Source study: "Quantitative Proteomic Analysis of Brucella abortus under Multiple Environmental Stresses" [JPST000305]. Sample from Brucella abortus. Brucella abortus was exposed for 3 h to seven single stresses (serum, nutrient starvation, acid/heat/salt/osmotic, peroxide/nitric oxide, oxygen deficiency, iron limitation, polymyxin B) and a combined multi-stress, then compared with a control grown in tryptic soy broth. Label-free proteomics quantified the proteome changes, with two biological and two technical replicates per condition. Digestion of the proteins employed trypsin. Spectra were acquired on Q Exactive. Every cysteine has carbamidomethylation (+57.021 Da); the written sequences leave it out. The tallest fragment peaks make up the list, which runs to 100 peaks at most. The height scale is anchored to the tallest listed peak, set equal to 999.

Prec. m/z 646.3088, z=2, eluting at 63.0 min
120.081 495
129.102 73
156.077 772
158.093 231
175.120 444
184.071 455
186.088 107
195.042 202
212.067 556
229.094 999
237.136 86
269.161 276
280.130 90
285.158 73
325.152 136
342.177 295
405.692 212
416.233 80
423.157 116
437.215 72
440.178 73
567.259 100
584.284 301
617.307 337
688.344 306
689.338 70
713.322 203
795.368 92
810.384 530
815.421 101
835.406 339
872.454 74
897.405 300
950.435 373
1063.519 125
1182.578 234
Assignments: 156.08 -> y1 +H | 269.16 -> y2 +L | 416.23 -> y3 +F | 617.31 -> y5 +SN | 688.34 -> y6 +A | 835.41 -> y7 +F | 950.44 -> y8 +D | 1063.52 -> y9 +L | 229.09 -> b2 +NN | 342.18 -> b3 +L | 212.07 -> b2-17 | 325.15 -> b3-17 | 440.18 -> b4-17 | 120.08 -> immonium F
Leading candidate: NNLDFASNFLH
Confidence: 99%
Runners-up: n/a
Modifications: none
Elemental formula: C58H82N16O18
Calculated monoisotopic mass: 1290.5993 Da
Precursor mass error: +2.9 ppm
Matched intensity: 55%
Cleavages seen: 8 of 10
Protein's organism: Brucella abortus
Order not shown by the fragments: S7-N8